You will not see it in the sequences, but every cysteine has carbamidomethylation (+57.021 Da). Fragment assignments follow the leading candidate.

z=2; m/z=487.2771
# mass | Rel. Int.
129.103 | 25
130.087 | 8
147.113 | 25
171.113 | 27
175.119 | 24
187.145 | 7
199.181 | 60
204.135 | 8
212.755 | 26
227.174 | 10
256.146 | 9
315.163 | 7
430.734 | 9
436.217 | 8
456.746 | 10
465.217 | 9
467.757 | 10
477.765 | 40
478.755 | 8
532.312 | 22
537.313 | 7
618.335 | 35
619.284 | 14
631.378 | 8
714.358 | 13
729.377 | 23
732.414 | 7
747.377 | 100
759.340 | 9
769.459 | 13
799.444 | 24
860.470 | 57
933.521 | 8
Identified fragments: 147.113 (y1 +K), 747.377 (y7), 860.470 (y8 +L), 430.734 (y8^2), 227.174 (b2 +LL), 714.358 (b7), 129.103 (y1-H2O), 130.087 (y1-NH3), 199.181 (a2)
Best candidate: LLEAAGHLK plus a sodium ion in place of a proton (+21.982 Da), site not determined
Confidence: 90%
Other contenders: none found

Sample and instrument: In terms of species, the sample is from Brucella abortus. Sample details: strain: 104-M; material: cells. Proteins were digested with trypsin. MS instrument: Q Exactive.